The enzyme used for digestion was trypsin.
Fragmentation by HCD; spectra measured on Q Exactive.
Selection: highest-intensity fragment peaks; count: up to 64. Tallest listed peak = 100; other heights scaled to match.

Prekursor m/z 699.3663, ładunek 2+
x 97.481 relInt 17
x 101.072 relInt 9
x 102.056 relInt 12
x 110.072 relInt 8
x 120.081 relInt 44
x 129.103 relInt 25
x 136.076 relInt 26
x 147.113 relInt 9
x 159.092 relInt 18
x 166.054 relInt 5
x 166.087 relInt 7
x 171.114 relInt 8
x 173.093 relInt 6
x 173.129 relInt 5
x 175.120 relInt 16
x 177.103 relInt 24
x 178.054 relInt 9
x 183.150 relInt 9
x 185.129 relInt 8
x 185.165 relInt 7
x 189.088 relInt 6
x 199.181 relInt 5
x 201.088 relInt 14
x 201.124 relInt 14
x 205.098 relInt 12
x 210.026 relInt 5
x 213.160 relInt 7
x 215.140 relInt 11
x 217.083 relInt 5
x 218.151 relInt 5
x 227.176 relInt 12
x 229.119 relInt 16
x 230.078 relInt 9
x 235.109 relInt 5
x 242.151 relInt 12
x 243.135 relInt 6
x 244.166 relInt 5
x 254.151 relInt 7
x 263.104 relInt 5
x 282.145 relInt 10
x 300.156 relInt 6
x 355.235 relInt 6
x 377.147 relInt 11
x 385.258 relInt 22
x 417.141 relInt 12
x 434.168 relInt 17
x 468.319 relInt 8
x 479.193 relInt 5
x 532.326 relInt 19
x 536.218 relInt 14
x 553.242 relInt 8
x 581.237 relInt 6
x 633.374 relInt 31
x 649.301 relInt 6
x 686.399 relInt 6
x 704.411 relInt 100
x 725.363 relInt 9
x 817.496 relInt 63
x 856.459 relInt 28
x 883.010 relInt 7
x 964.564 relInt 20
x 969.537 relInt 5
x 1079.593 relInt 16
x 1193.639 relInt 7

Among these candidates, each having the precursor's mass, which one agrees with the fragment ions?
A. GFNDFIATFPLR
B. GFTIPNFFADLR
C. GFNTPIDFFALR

A
b and y ions matched in the spectrum: 12 for A, 3 for B and 4 for C.

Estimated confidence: almost certain, 99%
Peak identities: 175.120 -> y1+, 385.258 -> y3+, 532.326 -> y4+, 633.374 -> y5+, 704.411 -> y6+, 817.496 -> y7+, 964.564 -> y8+, 1079.593 -> y9+, 1193.639 -> y10+, 205.098 -> b2+, 434.168 -> b4+, 581.237 -> b5+, 686.399 -> y6-H2O+, 417.141 -> b4-NH3+, 177.103 -> a2+, 553.242 -> a5+, 173.093 -> int. AT, 185.129 -> int. IA, 230.078 -> int. ND, 235.109 -> int. DF-CO, 263.104 -> int. DF, 377.147 -> int. FND, 120.081 -> Imm-F